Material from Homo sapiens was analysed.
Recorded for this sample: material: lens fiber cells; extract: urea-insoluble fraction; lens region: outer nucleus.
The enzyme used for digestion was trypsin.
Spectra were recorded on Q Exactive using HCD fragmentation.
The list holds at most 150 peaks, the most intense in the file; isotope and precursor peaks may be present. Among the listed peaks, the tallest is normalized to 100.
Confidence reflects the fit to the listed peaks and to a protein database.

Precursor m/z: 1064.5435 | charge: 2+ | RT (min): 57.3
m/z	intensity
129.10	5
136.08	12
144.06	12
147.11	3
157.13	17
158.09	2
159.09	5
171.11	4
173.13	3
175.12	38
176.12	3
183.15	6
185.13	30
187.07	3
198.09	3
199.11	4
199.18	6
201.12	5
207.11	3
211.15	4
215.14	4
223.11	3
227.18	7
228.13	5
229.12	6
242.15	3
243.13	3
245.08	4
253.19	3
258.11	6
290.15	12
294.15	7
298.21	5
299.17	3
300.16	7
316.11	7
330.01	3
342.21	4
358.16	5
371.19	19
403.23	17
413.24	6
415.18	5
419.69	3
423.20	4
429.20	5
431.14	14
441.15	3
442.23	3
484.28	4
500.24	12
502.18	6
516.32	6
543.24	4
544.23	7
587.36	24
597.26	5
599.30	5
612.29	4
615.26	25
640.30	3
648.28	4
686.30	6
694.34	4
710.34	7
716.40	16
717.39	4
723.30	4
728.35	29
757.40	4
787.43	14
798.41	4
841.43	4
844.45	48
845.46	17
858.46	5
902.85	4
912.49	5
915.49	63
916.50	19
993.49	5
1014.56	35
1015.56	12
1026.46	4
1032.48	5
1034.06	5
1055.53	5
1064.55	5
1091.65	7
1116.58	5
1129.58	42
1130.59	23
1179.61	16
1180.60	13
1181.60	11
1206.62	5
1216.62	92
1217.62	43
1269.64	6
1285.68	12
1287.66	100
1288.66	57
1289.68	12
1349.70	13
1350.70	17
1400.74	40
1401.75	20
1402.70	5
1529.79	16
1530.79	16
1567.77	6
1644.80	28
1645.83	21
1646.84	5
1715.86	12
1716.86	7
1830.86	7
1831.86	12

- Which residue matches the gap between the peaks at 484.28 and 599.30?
  Gap 115.02: aspartate (D), residue mass 115.03.

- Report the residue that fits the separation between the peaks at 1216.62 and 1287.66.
  For a gap of 71.04, the match is alanine (A), with residue mass 71.04.

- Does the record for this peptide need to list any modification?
  Yep: deamidation on N4.

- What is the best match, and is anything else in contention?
    ALIN(+0.98)ADELASDVAGAEALLDR [very high, 99%]

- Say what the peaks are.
    175.12 y1 +R
  290.15 y2 +D
  403.23 y3 +L
  516.32 y4 +L
  587.36 y5 +A
  716.40 y6 +E
  787.43 y7 +A
  844.45 y8 +G
  915.49 y9 +A
  1014.56 y10 +V
  1129.58 y11 +D
  1216.62 y12 +S
  1287.66 y13 +A
  1400.74 y14 +L
  1529.79 y15 +E
  1644.80 y16 +D
  1715.86 y17 +A
  1830.86 y18 +N(+0.98)
  185.13 b2 +AL
  298.21 b3 +I
  413.24 b4 +N(+0.98)
  484.28 b5 +A
  599.30 b6 +D
  728.35 b7 +E
  841.43 b8 +L
  158.09 y1-17
  1269.64 y13-18
  710.34 b7-18
  157.13 a2
  1055.53 parent-18(2+)
  1064.55 parent(2+)
  171.11 internal VA
  187.07 internal N(+0.98)A
  199.18 internal LI-28
  201.12 internal IN(+0.98)-28
  215.14 internal EL-28
  227.18 internal LI
  228.13 internal VAG
  229.12 internal IN(+0.98)
  243.13 internal EL
  245.08 internal DE
  258.11 internal GAE
  299.17 internal VAGA
  300.16 internal IN(+0.98)A
  316.11 internal ADE
  358.16 internal DEL
  415.18 internal IN(+0.98)AD
  431.14 internal N(+0.98)ADE
  176.12 y1 iso1
  845.46 y8 iso1
  916.50 y9 iso1
  1015.56 y10 iso1
  1130.59 y11 iso1
  1217.62 y12 iso1
  1288.66 y13 iso1
  1401.75 y14 iso1
  1530.79 y15 iso1
  1716.86 y17 iso1
  1831.86 y18 iso1